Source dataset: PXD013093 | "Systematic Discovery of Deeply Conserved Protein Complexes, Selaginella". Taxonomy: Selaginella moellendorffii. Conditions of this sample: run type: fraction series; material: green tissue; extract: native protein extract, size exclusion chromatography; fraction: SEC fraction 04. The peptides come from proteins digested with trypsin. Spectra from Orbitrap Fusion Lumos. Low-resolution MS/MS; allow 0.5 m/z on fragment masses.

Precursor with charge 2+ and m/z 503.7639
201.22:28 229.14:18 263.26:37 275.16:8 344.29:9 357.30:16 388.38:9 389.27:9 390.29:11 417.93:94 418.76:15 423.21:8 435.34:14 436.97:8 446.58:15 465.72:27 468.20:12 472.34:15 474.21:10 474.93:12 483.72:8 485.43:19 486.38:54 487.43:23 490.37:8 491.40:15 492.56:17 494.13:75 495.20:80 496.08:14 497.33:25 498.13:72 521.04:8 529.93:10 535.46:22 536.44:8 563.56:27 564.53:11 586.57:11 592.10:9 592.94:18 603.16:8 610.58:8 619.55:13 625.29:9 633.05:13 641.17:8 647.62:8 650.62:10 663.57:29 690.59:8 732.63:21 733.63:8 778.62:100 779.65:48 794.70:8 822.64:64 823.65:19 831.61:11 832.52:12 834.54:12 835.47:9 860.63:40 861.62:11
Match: DLDQFIQK
Posterior probability: 0.99
Modifications: none; Elemental formula: C45H71N11O15; Monoisotopic mass: 1005.5131 Da; Error: +0.1 ppm; Bond coverage: 6 of 7; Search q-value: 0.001; Precursor neutral mass: 1005.513 Da
Peak labels: 388.38 = y3, 535.46 = y4, 663.57 = y5, 778.62 = y6, 446.58 = y7²⁺, 229.14 = b2, 344.29 = b3, 472.34 = b4, 860.63 = b7, 201.22 = a2, 495.20 = prec-H2O²⁺, 536.44 = y4 iso1, 779.65 = y6 iso1, 861.62 = b7 iso1